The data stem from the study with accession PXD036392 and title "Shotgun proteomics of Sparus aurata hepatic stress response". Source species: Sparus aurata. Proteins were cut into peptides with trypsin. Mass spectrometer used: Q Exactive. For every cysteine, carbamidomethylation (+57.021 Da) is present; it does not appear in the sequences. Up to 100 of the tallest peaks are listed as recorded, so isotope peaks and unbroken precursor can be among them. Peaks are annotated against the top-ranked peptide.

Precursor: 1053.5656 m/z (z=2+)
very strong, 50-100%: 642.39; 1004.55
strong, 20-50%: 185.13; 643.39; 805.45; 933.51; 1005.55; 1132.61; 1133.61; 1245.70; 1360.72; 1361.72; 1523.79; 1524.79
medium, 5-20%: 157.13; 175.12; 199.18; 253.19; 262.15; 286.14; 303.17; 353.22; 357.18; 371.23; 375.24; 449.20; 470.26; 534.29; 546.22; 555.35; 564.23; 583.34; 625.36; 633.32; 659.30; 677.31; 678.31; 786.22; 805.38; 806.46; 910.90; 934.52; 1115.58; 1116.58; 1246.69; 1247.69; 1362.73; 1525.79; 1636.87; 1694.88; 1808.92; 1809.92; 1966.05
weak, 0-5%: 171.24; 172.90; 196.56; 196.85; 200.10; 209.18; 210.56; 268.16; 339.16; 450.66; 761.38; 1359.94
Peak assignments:
175.12  y1
262.15  y2
375.24  y3
642.39  y6
805.45  y7
933.51  y8
1004.55  y9
1132.61  y10
1245.70  y11
1360.72  y12
1523.79  y13
1636.87  y14
1808.92  y16
185.13  b2
470.26  b5
583.34  b6
625.36  y6-NH3
1115.58  y10-NH3
157.13  a2
555.35  a6
200.10  int QA
268.16  int PGI
286.14  int LN(deam)G
357.18  int DLQ
371.23  int GILS
449.20  int N(deam)GLY
643.39  y6 13C
806.46  y7 13C
934.52  y8 13C
1005.55  y9 13C
1116.58  y10-NH3 13C
1133.61  y10 13C
1246.69  y11 13C
1247.69  y11 13C2
1361.72  y12 13C
1362.73  y12 13C2
1524.79  y13 13C
1525.79  y13 13C2
1809.92  y16 13C
Likeliest peptide: ALLN(deam)GLYDLQAQYPGILSR (prob. 90%)
PTMs: deamidation on N4 | Chemical formula: C96H152N24O29 | Monoisotopic mass: 2105.1157 Da | Intensity explained: 84% | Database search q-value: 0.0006 | Source protein: 4-aminobutyrate aminotransferase, mitochondrial (ABAT, A0A671UYV3) | Protein's organism: Sparus aurata